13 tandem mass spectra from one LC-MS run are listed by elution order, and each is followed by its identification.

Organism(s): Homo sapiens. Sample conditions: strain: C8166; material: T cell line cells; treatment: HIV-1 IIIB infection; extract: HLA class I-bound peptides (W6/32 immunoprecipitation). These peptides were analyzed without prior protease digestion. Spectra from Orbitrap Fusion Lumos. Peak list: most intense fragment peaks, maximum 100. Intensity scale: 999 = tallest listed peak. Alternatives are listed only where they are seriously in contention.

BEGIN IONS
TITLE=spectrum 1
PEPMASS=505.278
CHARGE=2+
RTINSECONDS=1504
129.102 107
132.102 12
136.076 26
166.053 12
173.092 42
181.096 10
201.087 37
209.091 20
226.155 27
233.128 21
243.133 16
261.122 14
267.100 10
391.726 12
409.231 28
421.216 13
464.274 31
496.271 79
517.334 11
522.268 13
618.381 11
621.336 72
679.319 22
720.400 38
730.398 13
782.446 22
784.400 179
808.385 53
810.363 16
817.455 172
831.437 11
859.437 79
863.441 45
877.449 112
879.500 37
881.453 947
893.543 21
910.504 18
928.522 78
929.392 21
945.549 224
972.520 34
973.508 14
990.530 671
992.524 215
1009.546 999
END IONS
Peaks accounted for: immonium Y (136.076); y1 (166.053); b2 (226.155); y2 (267.100); precursor-H2O²⁺ (496.271); y4 (522.268); y5 (621.336); y6-CH4SO (720.400); y6 (784.400); y7-CH4SO (817.455); y7-H2O (863.441); y7 (881.453); precursor (1009.546)
ID: KPYVRVTM[+15.9949]
Probability correct: 99%
Close rivals: none close
Modified residues: oxidation on M8; Share of listed intensity explained: 56%; Cleavages seen: 6 of 7; Protein's organism: Homo sapiens; Neutral mass: 1008.541 Da; Order not shown by the fragments: R5-V6

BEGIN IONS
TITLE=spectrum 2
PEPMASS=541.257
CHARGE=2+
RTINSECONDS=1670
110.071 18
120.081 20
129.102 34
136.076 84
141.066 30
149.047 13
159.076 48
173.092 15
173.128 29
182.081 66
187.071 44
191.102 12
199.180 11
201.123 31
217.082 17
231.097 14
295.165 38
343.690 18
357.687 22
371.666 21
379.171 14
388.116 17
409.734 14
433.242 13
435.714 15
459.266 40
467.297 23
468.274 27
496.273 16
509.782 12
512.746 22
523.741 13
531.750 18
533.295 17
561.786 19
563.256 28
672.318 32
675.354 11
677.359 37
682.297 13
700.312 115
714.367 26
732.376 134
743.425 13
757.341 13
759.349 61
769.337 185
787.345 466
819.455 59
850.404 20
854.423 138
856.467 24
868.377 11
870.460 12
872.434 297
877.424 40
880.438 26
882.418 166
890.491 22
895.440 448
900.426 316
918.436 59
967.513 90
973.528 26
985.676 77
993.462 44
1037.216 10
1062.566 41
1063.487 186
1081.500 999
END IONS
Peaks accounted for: immonium H (110.071); immonium Y (136.076); a2 (159.076); int(SL-CO) (173.128); y1 (182.081); b2 (187.071); int(SL) (201.123); y2 (295.165); y6-H2O²⁺ (357.687); y8²⁺ (512.746); b5 (563.256); a6 (672.318); y5 (675.354); b6-H2O (682.297); b6 (700.312); y6-H2O (714.367); y6 (732.376); a7 (759.349); b7-H2O (769.337); b7 (787.345); a8 (872.434); y7-H2O (877.424); b8-H2O (882.418); y7 (895.440); b8 (900.426); precursor (1081.500)
ID: GEYGRHSLY
Probability correct: 99%
Close rivals: none close
Modified residues: none; Share of listed intensity explained: 73%; Cleavages seen: 8 of 8; Protein's organism: Homo sapiens; Neutral mass: 1080.499 Da; Order not shown by the fragments: none

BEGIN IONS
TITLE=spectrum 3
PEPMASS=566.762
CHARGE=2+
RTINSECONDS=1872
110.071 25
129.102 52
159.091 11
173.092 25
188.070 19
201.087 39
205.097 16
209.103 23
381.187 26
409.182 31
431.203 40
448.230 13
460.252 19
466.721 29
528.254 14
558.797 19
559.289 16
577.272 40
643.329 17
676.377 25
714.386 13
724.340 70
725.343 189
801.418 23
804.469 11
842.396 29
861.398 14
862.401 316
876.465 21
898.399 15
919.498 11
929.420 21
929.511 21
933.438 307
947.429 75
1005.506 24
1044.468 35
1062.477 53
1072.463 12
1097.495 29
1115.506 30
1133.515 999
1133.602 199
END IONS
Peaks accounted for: immonium H (110.071); immonium W (159.091); a2 (173.092); b2 (201.087); y1 (205.097); a4 (381.187); b4 (409.182); y6²⁺ (431.203); y3 (448.230); y7²⁺ (466.721); y4 (577.272); y5 (724.340); y6 (861.398)
ID: AEAHFERSW
Probability correct: 90%
Close rivals: none close
Modified residues: none; Share of listed intensity explained: 13%; Cleavages seen: 6 of 8; Protein's organism: Homo sapiens; Neutral mass: 1131.509 Da; Order not shown by the fragments: A1-E2, R7-S8

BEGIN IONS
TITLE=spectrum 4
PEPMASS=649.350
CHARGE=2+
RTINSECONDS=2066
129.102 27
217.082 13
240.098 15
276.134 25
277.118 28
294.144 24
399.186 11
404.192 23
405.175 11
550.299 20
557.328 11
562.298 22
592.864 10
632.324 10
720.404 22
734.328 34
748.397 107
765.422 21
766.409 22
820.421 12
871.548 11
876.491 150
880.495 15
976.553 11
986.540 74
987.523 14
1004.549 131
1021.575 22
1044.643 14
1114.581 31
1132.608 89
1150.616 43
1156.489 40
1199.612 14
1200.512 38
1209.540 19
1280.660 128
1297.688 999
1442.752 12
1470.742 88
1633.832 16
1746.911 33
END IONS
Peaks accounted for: y2-H2O (276.134); y2-NH3 (277.118); y2 (294.144); y3-H2O (404.192); y3-NH3 (405.175); y4 (550.299); b4 (562.298); a6 (720.404); b6 (748.397); b7 (876.491); a8 (976.553); b8-H2O (986.540); b8-NH3 (987.523); b8 (1004.549); b9 (1132.608); precursor (1297.688)
ID: RELYSVKQQF
Probability correct: 99%
Close rivals: none close
Modified residues: none; Share of listed intensity explained: 71%; Cleavages seen: 5 of 9; Protein's organism: Homo sapiens; Neutral mass: 1296.685 Da; Order not shown by the fragments: R1-Y4, S5-V6

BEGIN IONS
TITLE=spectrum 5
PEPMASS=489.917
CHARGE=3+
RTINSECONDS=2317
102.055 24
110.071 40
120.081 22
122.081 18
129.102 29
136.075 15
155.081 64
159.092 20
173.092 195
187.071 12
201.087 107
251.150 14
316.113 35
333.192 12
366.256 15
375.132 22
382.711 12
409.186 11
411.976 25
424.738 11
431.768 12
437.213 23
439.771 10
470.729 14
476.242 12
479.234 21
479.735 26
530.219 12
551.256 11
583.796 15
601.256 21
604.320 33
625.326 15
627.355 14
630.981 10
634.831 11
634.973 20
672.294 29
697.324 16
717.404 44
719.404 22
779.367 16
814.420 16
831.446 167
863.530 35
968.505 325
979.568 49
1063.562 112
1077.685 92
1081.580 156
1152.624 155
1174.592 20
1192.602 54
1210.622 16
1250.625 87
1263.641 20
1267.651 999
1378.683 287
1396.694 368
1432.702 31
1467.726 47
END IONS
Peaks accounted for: immonium E (102.055); immonium H (110.071); immonium W (159.092); a2 (173.092); int(DA) (187.071); b2 (201.087); int(LH) (251.150); b3 (316.113); y2 (333.192); int(DALH) (437.213); y7-NH3²⁺ (476.242); y4 (604.320); y10-H2O²⁺ (625.326); y5 (717.404); y6-NH3 (814.420); y6 (831.446); y7 (968.505); y8 (1081.580); y9 (1152.624); y10-NH3 (1250.625); b11 (1263.641); y10 (1267.651); y11-H2O (1378.683); y11 (1396.694); precursor (1467.726)
ID: AEDALHNLDRKW
Probability correct: 99%
Close rivals: none close
Modified residues: none; Share of listed intensity explained: 77%; Cleavages seen: 10 of 11; Protein's organism: Homo sapiens; Neutral mass: 1466.729 Da; Order not shown by the fragments: D9-R10

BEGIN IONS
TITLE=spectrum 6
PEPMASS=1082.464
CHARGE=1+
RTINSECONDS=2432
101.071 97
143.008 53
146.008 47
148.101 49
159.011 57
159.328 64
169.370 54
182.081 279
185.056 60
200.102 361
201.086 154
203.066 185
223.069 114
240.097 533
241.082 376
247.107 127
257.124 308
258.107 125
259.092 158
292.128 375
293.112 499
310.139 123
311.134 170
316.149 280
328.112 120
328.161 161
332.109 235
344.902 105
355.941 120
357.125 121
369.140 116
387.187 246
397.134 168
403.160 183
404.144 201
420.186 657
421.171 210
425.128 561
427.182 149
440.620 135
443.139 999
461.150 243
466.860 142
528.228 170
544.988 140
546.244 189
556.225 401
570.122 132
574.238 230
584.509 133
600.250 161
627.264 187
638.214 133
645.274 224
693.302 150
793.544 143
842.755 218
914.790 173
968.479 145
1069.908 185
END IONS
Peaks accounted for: immonium Q (101.071); y1 (182.081); b2 (259.092); y2-H2O (292.128); y2 (310.139); int(SDL) (316.149); int(AQQ) (328.161); int(ESD) (332.109); int(SDLA) (387.187); y3-H2O (420.186); b4-H2O (443.139); b4 (461.150); a5 (546.244); b5-H2O (556.225); b5 (574.238); b6-H2O (627.264); b6 (645.274)
ID: EESDLAQQY
Probability correct: 99%
Close rivals: none close
Modified residues: none; Share of listed intensity explained: 40%; Cleavages seen: 6 of 8; Protein's organism: Homo sapiens; Neutral mass: 1081.457 Da; Order not shown by the fragments: S3-D4

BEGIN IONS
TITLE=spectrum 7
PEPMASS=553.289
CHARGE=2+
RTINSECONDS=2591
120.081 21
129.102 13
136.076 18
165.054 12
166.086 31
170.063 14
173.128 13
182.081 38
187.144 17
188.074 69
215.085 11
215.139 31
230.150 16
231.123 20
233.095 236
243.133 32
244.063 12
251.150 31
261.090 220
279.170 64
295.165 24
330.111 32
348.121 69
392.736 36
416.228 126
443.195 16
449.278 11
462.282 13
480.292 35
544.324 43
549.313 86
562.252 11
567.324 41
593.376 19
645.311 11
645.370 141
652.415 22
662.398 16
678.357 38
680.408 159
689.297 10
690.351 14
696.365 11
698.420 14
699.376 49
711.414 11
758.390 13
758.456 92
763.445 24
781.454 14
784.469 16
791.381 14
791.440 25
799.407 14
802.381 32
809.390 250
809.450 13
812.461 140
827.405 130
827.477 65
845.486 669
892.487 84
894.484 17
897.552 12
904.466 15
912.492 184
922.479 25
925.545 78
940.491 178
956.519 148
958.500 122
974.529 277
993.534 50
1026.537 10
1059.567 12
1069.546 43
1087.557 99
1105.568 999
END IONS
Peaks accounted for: immonium F (120.081); y1 (166.086); int(LT-CO) (187.144); int(LT) (215.139); int(TK) (230.150); a2 (233.095); int(HL) (251.150); b2 (261.090); y2 (279.170); b3-H2O (330.111); b3 (348.121); y3 (416.228); b4-H2O (443.195); int(LTKH) (480.292); y4 (544.324); b5 (562.252); y5 (645.370); b6 (690.351); y6 (758.456); a7 (799.407); b7-H2O (809.390); b7 (827.405); y7-H2O (827.477); y7 (845.486); a8 (912.492); b8-H2O (922.479); b8 (940.491); y8-H2O (956.519); y8 (974.529); precursor (1105.568)
ID: MESLTKHLF
Probability correct: 99%
Close rivals: none close
Modified residues: none; Share of listed intensity explained: 72%; Cleavages seen: 8 of 8; Protein's organism: Homo sapiens; Neutral mass: 1104.563 Da; Order not shown by the fragments: none

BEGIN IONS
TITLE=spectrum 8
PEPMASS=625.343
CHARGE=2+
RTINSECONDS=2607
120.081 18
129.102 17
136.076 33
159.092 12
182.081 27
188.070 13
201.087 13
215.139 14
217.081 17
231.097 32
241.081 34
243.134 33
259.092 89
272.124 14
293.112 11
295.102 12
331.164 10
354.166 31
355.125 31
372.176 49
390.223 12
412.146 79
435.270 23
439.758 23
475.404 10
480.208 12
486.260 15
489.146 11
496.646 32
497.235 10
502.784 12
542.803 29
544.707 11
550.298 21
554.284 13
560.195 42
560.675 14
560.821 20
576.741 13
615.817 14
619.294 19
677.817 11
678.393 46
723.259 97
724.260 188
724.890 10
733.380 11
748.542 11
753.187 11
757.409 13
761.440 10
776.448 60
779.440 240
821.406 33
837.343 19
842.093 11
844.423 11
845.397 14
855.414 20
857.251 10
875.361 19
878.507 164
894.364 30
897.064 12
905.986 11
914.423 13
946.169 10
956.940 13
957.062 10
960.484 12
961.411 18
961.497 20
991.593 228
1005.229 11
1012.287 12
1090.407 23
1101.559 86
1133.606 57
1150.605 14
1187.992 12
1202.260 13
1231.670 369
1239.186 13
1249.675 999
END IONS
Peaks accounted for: immonium F (120.081); a2 (231.097); b2-H2O (241.081); b2 (259.092); b3-H2O (354.166); b3 (372.176); y6²⁺ (390.223); y3 (435.270); y7²⁺ (439.758); b8²⁺ (486.260); b9²⁺ (542.803); y4 (550.298); b5-H2O (554.284); y9²⁺ (560.821); y5 (678.393); y6 (779.440); y7 (878.507); y8 (991.593); precursor (1249.675)
ID: EEIVTKDRLF
Probability correct: 99%
Close rivals: none close
Modified residues: none; Share of listed intensity explained: 53%; Cleavages seen: 9 of 9; Protein's organism: Homo sapiens; Neutral mass: 1248.671 Da; Order not shown by the fragments: none

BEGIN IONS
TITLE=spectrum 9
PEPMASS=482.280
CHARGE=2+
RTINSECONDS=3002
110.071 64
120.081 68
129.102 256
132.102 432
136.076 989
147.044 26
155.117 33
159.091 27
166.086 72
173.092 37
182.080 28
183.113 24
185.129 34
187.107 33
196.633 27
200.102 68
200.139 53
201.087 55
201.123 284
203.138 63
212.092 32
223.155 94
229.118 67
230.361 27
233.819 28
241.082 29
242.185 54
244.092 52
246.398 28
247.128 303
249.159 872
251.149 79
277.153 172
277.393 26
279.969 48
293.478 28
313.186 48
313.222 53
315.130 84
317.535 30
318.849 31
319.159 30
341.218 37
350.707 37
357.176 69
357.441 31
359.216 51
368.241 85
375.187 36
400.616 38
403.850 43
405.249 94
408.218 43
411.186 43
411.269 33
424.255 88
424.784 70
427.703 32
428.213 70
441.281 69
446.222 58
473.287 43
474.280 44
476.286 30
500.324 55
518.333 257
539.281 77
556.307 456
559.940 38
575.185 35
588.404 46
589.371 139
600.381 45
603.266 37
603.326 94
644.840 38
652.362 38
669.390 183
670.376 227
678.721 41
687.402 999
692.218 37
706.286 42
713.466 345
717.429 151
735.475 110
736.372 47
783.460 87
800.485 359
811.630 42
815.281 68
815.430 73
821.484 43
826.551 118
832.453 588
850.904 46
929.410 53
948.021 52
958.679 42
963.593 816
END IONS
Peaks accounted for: y1 (132.102); immonium Y (136.076); int(IA) (185.129); int(AQ) (200.102); y2-H2O (229.118); int(LK) (242.185); int(QD) (244.092); y2 (247.128); a2 (249.159); b2 (277.153); int(IAQ) (313.186); int(KIA) (313.222); int(AQD) (315.130); b6-NH3²⁺ (350.707); y3-H2O (357.176); b6²⁺ (359.216); y3 (375.187); b3 (405.249); b7-NH3²⁺ (408.218); y4-H2O (428.213); int(KIAQ) (441.281); y4 (446.222); b4-H2O (500.324); b4 (518.333); b5 (589.371); y6-H2O (669.390); y6-NH3 (670.376); y6 (687.402); b6 (717.429); y7-NH3 (783.460); y7 (800.485); b7-NH3 (815.430); b7 (832.453)
ID: YLKIAQDL
Probability correct: 99%
Close rivals: none close
Modified residues: none; Share of listed intensity explained: 57%; Cleavages seen: 7 of 7; Neutral mass: 962.545 Da; Order not shown by the fragments: none

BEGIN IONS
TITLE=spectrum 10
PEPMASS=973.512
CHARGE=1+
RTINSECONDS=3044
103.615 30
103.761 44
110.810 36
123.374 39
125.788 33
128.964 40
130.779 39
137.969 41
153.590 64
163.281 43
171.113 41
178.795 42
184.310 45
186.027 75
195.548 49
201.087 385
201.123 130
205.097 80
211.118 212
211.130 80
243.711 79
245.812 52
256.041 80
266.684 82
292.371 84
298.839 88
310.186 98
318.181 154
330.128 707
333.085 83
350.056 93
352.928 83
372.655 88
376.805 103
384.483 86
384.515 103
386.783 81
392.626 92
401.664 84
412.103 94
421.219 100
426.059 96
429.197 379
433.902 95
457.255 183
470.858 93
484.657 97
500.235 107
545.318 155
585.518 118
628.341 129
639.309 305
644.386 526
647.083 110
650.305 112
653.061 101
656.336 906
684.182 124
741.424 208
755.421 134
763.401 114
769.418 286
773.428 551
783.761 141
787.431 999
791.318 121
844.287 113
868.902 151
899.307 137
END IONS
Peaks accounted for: int(VA) (171.113); b2 (201.087); y1 (205.097); y2 (318.181); b3 (330.128); b4 (429.197); b5 (500.235); y4 (545.318); a6 (628.341); b6-NH3 (639.309); y5 (644.386); b6 (656.336); a7 (741.424); y6-H2O (755.421); b7 (769.418); y6 (773.428)
ID: AEEVARLW
Probability correct: 99%
Close rivals: none close
Modified residues: none; Share of listed intensity explained: 47%; Cleavages seen: 6 of 7; Neutral mass: 972.505 Da; Order not shown by the fragments: A1-E2

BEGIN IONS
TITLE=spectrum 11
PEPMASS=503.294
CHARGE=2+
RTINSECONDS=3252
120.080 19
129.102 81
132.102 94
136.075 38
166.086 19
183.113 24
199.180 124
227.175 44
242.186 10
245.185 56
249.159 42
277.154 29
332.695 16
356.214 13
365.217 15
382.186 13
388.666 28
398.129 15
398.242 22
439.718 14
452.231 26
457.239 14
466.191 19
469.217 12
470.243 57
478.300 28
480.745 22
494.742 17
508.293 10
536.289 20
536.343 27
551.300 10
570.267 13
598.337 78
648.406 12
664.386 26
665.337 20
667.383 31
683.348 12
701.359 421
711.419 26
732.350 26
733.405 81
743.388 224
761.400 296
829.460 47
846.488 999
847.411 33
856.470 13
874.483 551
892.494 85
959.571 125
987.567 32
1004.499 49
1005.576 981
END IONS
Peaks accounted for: y1 (132.102); immonium Y (136.075); a2 (183.113); y2-H2O (227.175); y2 (245.185); y6²⁺ (398.242); b4-H2O (452.231); b4 (470.243); int(MKYI) (536.289); y4 (536.343); int(KMKY) (551.300); b5 (598.337); y5 (667.383); a6 (733.405); b6-H2O (743.388); b6 (761.400); a7 (846.488); b7-H2O (856.470); b7 (874.483); precursor (1005.576)
ID: [-17.0265]-QVKMKYII
Probability correct: 99%
Close rivals: none close
Modified residues: cyclisation to pyroglutamate on the N-terminus; Share of listed intensity explained: 71%; Cleavages seen: 6 of 7; Protein's organism: Homo sapiens; Neutral mass: 1004.573 Da; Order not shown by the fragments: Q1-V2

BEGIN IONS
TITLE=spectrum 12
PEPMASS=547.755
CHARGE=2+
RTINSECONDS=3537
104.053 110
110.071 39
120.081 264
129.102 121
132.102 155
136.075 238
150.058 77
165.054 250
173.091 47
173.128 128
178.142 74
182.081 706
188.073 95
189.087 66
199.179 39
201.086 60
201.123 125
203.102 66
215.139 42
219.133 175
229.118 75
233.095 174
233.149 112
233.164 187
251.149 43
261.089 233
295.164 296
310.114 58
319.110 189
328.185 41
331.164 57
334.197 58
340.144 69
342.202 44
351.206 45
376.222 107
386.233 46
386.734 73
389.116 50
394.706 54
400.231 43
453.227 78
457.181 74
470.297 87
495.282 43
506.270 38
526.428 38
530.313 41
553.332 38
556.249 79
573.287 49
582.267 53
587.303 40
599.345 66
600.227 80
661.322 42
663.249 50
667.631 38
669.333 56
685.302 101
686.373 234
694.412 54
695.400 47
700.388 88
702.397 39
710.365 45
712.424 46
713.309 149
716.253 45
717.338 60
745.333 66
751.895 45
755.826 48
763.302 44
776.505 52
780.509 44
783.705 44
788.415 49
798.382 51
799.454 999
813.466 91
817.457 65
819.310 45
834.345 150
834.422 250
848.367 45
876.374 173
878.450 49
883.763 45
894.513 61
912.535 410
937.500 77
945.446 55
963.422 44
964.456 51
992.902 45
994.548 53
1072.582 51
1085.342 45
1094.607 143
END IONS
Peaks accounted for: immonium M (104.053); immonium H (110.071); y1 (132.102); immonium Y (136.075); y2-H2O (201.123); y2 (219.133); a2 (233.095); b2 (261.089); y4 (495.282); b5 (600.227); b6 (713.309); y7 (834.422); b7 (876.374); y8-H2O (945.446); b8 (963.422)
ID: MEMAHLYSL
Probability correct: 98%
Close rivals: none close
Modified residues: none; Share of listed intensity explained: 20%; Cleavages seen: 5 of 8; Protein's organism: Homo sapiens; Neutral mass: 1093.495 Da; Order not shown by the fragments: M1-E2, M3-H5

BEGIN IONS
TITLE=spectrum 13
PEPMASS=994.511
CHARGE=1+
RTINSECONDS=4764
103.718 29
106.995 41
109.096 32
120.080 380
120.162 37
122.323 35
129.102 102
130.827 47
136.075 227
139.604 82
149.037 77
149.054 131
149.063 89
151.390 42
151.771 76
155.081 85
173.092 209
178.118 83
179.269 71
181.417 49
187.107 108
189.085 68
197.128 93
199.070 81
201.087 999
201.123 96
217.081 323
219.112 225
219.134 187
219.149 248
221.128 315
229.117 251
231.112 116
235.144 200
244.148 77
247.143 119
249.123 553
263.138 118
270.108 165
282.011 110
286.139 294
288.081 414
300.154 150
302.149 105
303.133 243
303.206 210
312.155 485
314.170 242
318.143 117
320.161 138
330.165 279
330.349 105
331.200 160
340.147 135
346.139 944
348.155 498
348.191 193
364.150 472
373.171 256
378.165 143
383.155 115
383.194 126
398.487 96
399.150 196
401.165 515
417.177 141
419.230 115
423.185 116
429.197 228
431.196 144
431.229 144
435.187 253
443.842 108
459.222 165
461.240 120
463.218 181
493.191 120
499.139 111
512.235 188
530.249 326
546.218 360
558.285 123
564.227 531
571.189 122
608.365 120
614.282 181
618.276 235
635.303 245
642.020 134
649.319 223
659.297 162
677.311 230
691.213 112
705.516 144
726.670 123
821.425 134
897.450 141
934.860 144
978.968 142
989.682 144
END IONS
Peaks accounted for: immonium F (120.080); a2 (173.092); b2 (201.087); y2-H2O (201.123); y2 (219.134); b3 (314.170); b4 (429.197); b5-H2O (512.235); b5 (530.249); a6 (649.319); b6-H2O (659.297); b6 (677.311)
ID: AEIDTFVSL
Probability correct: 95%
Close rivals: none close
Modified residues: none; Share of listed intensity explained: 18%; Cleavages seen: 6 of 8; Protein's organism: Homo sapiens; Neutral mass: 993.504 Da; Order not shown by the fragments: A1-E2, S8-L9